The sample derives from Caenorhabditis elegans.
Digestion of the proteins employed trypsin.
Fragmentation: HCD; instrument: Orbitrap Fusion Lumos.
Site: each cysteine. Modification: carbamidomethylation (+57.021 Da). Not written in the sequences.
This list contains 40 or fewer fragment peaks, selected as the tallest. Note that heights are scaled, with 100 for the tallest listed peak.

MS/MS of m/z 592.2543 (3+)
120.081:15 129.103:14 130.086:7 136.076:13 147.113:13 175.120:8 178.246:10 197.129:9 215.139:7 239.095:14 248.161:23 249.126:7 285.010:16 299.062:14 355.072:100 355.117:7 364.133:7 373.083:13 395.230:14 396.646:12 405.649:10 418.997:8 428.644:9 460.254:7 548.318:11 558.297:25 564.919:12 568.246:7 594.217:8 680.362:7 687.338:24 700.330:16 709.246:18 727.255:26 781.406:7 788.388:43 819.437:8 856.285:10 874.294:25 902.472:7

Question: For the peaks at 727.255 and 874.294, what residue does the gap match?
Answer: Gap 147.039: methionine (M) with oxidation, residue mass 147.035.

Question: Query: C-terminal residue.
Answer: K = lysine.

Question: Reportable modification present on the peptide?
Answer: Yes, list oxidation on M7.

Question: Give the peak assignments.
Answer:
147.11,y1 +K
248.16,y2 +T
395.23,y3 +F
558.30,y4 +Y
687.34,y5 +E
788.39,y6 +T
727.26,b6
364.13,b6^2
874.29,b7 +M[Oxidation]
129.10,y1-H2O
130.09,y1-NH3
594.22,b5-H2O
709.25,b6-H2O
856.29,b7-H2O
428.64,b7-H2O^2
197.13,int(LT-H2O)
215.14,int(LT)
249.13,int(FT)
120.08,F immonium
136.08,Y immonium

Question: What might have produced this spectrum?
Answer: EDHTEDM[Oxidation]LTEYFTK (almost certain)

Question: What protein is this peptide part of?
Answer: Heterogeneous nuclear ribonucleoprotein A1 (hrpa-1, Q22037), residues 123 to 136.

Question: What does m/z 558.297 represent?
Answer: Ion y4 is the peak at m/z 558.297: the last 4 residues (YFTK), charge 1+.

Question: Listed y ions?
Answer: y1, y2, y3, y4, y5 and y6.

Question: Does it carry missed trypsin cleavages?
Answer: None were missed.